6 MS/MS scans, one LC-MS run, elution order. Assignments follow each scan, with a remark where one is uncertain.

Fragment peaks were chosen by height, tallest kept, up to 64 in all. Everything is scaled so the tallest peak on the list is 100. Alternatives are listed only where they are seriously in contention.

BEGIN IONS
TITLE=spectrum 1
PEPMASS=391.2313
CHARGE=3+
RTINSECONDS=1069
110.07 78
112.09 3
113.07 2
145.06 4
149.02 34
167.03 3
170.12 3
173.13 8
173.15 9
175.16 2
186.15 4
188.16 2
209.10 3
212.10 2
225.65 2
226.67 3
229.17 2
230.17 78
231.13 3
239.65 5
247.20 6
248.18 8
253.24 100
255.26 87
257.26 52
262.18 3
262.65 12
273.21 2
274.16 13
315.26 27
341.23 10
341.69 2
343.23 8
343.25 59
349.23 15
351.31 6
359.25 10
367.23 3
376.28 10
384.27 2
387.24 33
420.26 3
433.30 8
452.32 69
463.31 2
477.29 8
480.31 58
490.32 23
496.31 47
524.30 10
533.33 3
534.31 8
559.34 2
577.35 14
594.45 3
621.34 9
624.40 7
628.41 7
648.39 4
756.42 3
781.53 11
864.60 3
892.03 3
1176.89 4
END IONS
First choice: no confident match

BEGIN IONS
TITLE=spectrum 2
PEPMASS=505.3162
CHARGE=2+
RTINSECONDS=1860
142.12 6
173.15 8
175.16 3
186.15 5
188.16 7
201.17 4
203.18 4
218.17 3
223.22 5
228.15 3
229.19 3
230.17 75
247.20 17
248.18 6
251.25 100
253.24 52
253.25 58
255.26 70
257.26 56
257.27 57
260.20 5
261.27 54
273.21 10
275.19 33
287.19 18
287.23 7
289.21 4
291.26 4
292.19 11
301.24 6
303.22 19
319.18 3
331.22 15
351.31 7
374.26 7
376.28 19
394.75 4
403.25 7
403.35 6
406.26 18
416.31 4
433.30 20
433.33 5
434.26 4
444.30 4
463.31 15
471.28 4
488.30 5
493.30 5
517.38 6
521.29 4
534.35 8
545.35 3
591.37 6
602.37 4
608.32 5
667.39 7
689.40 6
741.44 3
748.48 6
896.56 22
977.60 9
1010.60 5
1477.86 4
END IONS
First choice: no confident match

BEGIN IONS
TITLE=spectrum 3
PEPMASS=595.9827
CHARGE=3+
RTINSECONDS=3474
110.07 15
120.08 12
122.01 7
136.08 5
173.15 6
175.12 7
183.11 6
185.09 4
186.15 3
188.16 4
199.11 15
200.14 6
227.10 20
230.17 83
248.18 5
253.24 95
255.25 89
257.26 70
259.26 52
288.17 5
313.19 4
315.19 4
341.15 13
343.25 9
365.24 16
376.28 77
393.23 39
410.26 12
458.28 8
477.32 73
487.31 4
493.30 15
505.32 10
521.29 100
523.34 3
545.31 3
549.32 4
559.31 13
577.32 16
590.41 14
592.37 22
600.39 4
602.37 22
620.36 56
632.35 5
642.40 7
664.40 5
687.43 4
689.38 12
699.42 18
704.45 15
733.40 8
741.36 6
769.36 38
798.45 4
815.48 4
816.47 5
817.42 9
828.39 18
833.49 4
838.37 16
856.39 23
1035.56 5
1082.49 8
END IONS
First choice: [+229.1629]-YQVC[+45.9877]SPENLTK[+229.1629]
Confidence: 0.90
Could also be: none in contention
Fragment ions: b2 521.29; intact tag 230.17; y1 376.28; y2 477.32; b3 620.36; b1 393.23; b4 769.36; b5 856.39; a3 592.37; int(PE) 227.10; a5 828.39; b5-H2O 838.37; a1 365.24; a2 493.30; y4 704.45; int(PE-CO) 199.11; y3 590.41; int(PEN) 341.15; b7 1082.49; a4 741.36; Y immonium 136.08; y5-NH3 816.47; int(SP) 185.09; y5 833.49; y4-NH3 687.43; y5-H2O 815.48

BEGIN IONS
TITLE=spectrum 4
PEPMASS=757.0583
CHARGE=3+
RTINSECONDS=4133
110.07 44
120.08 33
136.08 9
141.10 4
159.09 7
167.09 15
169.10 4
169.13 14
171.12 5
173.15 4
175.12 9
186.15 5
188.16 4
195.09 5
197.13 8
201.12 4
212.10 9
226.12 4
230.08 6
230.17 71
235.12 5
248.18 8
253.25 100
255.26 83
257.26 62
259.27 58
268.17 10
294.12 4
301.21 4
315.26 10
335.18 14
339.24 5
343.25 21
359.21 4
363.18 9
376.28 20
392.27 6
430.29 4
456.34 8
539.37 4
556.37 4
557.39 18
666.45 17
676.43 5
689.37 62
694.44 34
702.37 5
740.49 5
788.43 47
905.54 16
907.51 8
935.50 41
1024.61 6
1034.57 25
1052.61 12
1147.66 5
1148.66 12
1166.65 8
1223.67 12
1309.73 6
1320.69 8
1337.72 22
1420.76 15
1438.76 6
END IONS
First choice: unassigned

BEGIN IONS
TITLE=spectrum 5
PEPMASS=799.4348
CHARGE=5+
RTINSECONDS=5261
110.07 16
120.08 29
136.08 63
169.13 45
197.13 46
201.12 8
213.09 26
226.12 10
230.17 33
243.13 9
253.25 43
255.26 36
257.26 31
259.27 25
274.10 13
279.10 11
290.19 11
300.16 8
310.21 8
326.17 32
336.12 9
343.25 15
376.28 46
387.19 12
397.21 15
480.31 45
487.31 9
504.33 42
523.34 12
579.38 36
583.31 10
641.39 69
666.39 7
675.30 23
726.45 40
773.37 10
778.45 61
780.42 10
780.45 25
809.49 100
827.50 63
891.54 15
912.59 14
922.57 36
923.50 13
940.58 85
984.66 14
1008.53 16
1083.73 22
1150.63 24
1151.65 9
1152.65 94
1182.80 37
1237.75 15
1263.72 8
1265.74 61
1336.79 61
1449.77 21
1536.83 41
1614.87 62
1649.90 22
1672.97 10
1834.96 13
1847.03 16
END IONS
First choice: no reliable match

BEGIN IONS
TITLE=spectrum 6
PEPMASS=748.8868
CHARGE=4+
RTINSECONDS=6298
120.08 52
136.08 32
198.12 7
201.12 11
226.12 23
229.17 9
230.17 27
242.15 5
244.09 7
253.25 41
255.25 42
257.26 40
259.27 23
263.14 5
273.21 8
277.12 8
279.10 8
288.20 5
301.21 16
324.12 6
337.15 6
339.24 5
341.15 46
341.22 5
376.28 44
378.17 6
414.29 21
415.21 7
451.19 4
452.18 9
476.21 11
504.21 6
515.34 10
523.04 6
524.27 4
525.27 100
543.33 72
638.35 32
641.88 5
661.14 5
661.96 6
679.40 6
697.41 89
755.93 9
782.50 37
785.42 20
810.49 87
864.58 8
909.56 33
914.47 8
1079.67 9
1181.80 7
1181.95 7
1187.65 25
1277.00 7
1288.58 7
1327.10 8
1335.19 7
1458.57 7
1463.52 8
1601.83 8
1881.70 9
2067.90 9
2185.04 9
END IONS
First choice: [+229.1629]-ALEPGLVYDIQPQDYFEFLC[+45.9877]K[+229.1629]
Confidence: 0.90
Could also be: none in contention
Fragment ions: y2 525.27; b5 697.41; b6 810.49; b3 543.33; F immonium 120.08; int(PQD) 341.15; y1 376.28; a6 782.50; b7 909.56; Y immonium 136.08; y3 638.35; intact tag 230.17; b9 1187.65; int(QP) 226.12; b2 414.29; y4 785.42; b1 301.21; a3 515.34; a1 273.21; int(YD) 279.10; y5 914.47; int(FE) 277.12; int(QD) 244.09; int(QP-CO) 198.12; int(PQDY) 504.21; int(VYD) 378.17; b5-H2O 679.40; int(IQ) 242.15; y2 2+ 263.14

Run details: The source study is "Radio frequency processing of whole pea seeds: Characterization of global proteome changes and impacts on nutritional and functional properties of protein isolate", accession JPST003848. Taxon: Lathyrus oleraceus subsp. oleraceus. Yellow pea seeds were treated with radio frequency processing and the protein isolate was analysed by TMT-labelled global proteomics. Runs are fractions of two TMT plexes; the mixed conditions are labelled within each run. Sample details: material: seed protein isolate. The protease here was trypsin. Acquired on Q Exactive.